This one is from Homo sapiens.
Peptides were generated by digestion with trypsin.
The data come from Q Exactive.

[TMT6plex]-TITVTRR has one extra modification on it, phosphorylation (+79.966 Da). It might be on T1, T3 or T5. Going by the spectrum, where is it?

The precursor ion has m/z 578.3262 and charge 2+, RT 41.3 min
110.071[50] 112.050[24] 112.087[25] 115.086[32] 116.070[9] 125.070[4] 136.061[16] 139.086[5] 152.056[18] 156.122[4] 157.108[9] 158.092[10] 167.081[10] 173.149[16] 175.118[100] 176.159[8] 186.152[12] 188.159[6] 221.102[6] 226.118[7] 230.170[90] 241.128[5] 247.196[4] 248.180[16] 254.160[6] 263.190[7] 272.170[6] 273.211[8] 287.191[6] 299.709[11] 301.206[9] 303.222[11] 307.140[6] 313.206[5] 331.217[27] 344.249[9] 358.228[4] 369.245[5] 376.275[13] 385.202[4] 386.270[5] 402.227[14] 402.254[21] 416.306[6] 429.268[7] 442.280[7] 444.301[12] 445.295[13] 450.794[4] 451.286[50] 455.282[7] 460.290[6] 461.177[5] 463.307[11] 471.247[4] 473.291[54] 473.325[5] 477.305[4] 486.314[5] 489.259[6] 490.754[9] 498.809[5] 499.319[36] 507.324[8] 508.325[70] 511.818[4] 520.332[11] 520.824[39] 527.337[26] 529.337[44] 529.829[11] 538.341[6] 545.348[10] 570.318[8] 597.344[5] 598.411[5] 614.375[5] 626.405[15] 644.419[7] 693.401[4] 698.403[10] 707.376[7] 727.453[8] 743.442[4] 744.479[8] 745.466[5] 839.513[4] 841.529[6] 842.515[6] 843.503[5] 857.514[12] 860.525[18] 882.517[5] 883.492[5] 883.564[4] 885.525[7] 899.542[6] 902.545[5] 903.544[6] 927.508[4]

It sits on T5: [TMT6plex]-TITVT[Phospho]RR. Localization to T5 is in line with b(3) at 545.348 and b(4) at 644.419; localization to T3 is not. Ion(s) b(2) at 444.301, b(3) at 545.348 and b(4) at 644.419: match for T5, no match for T1.

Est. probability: 95%
Annotated peaks:
y(1): 175.118
b(1): 331.217
b(2): 444.301
b(3): 545.348
b(4): 644.419
y(1)-H2O: 157.108
y(1)-NH3: 158.092
y(2)-H2O: 313.206
y(5)-H3PO4: 614.375
b(3)-H2O: 527.337
b(4)-H2O: 626.405
b(5)-H3PO4: 727.453
b(6)-H3PO4++: 442.280
a(1): 303.222
a(2): 416.306
parent-H3PO4++: 529.337
immonium R-NH3: 112.087
whole tag: 230.170